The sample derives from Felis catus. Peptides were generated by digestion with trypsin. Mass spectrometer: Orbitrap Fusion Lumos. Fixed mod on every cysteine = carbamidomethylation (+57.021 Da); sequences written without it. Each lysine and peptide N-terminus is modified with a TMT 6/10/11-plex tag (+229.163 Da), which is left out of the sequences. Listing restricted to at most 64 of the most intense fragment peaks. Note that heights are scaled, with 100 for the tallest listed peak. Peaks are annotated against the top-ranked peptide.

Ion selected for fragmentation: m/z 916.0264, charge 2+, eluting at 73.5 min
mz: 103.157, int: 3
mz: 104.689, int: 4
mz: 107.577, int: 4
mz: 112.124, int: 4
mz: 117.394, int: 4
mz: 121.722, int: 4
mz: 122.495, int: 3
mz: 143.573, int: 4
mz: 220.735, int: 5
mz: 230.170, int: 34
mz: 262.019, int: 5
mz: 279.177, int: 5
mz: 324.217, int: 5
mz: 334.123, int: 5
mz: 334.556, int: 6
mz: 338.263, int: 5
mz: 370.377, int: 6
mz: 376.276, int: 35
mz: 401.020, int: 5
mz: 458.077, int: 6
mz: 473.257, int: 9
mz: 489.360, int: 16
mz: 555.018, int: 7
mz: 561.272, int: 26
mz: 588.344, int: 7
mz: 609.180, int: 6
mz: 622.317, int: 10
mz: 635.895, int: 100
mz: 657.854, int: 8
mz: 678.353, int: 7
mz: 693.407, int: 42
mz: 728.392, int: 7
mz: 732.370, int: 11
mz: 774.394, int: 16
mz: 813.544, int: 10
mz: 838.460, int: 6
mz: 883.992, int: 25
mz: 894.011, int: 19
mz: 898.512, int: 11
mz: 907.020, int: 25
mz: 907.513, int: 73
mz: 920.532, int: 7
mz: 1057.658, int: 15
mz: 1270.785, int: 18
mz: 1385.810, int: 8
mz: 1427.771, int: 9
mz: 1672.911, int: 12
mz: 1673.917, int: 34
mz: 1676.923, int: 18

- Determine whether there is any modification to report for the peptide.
  No.

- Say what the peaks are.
  y1 +K (376.276), y2 +I (489.360), y5 +PQV (813.544), y7 +PF (1057.658), y9 +GR (1270.785), y9 2+ (635.895), y10 +D (1385.810), y10 2+ (693.407), b3 +TDD (561.272), b5 +GR (774.394), b9 2+ (622.317), b11 2+ +VI (728.392), precursor-H2O 2+ (907.020), precursor-NH3 2+ (907.513), intact tag (230.170)

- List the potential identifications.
  1. TDDGRPFPQVIK | 99%